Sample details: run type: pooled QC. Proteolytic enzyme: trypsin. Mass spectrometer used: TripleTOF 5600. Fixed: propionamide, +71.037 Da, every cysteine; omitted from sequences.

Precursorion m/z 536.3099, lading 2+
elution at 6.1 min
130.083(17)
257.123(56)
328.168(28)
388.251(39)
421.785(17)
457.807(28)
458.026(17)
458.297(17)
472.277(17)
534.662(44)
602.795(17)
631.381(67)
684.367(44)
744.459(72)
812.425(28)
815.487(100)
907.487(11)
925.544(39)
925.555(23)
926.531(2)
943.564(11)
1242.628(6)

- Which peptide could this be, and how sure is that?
  GAQAIKDAGLK
Confidence: firm
Runners-up: none

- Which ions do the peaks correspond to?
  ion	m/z
y8	815.487
y7	744.459
y6	631.381
b3	257.123
b7	684.367
y4	388.251
y9-H2O	925.544
b9	812.425
y9^2+	472.277
b10-H2O	907.487
y9	943.564
y9-NH3	926.531

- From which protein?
  Phosphoglycerate mutase (pgam2, A0A8P4GI10), residues 42 to 52.

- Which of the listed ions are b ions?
  b3, b7 and b9.